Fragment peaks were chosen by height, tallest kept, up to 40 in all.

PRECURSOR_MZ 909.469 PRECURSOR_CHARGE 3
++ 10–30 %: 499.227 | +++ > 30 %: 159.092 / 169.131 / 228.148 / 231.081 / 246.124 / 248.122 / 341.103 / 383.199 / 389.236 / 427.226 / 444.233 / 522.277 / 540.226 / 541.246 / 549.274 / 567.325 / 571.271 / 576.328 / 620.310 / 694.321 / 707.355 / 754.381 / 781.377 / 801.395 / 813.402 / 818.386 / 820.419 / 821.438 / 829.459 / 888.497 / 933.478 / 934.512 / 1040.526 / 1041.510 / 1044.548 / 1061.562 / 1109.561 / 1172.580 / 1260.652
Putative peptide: QDDVVQLELPVTEAQQLLSAC(+57.02)LEK (90%)
PTMs: carbamidomethylation on C21; Molecular formula: C117H196N30O42S; Bonds covered: 7 of 23; Protein: Dual E2 ubiquitin-conjugating enzyme/E3 ubiquitin-protein ligase BIRC6 (BIRC6, Q9NR09); Organism: Homo sapiens; Neutral mass: 2725.385 Da; Residues the ladder does not order: Q1-L9, P10-E13, A14-Q15, Q16-L17, L18-S19, L22-K24
Peak assignments: 341.103 b3-H2O, 389.236 y3, 522.277 y9-H2O 2+, 540.226 b5-NH3, 549.274 y4, 620.310 y5, 781.377 b7-NH3, 820.419 y7, 1040.526 b9, 1044.548 y9-NH3, 1061.562 y9, 1172.580 y10-NH3, 1260.652 y11

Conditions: Biological source: Homo sapiens. Recorded for this sample: material: induced pluripotent stem cells; strain: 32R1-P32. The peptides result from digestion with trypsin. Measured on TripleTOF 5600.